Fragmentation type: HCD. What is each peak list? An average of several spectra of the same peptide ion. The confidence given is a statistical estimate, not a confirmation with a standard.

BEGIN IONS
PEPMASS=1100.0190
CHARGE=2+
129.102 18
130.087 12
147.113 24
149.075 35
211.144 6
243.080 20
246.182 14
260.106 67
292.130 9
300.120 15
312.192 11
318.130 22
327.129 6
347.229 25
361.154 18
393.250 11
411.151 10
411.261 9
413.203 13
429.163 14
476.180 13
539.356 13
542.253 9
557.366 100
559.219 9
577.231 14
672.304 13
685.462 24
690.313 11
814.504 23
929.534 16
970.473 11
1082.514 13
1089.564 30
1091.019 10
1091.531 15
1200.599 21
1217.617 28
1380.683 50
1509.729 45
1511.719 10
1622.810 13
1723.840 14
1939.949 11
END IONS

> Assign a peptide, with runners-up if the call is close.
1. MQTDTLEYQC[+57.0215]DEKPLTVK: very strong, 99%

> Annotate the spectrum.
129.10,y_1-H2O
130.09,y_1-NH3
147.11,y_1
211.14,int PL
243.08,b_2-NH3
246.18,y_2
260.11,b_2
292.13,int YQ
300.12,int TDT-H2O
312.19,int PLT
318.13,int TDT
347.23,y_3
361.15,b_3
411.26,int PLTV
476.18,b_4
539.36,y_5-H2O
557.37,y_5
559.22,b_5-H2O
577.23,b_5
672.30,b_6-H2O
685.46,y_6
690.31,b_6
814.50,y_7
929.53,y_8
970.47,y_16 2+
1089.56,y_9
1091.02,prec-H2O 2+
1091.53,prec-H2O 2+ M+1
1200.60,y_10-NH3
1217.62,y_10
1380.68,y_11
1509.73,y_12
1622.81,y_13
1723.84,y_14
1939.95,y_16

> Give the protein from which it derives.
Membrane-bound lysozyme inhibitor of C-type lysozyme (mliC, P28224), residues 28 to 45.

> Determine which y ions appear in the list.
y1, y2, y3, y5, y6, y7, y8, y9, y10, y11, y12, y13, y14 and y16.

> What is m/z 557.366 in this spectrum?
Peak m/z 557.366 -> y_5: the last 5 residues (PLTVK), charge 1+.

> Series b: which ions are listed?
b2, b3, b4, b5 and b6.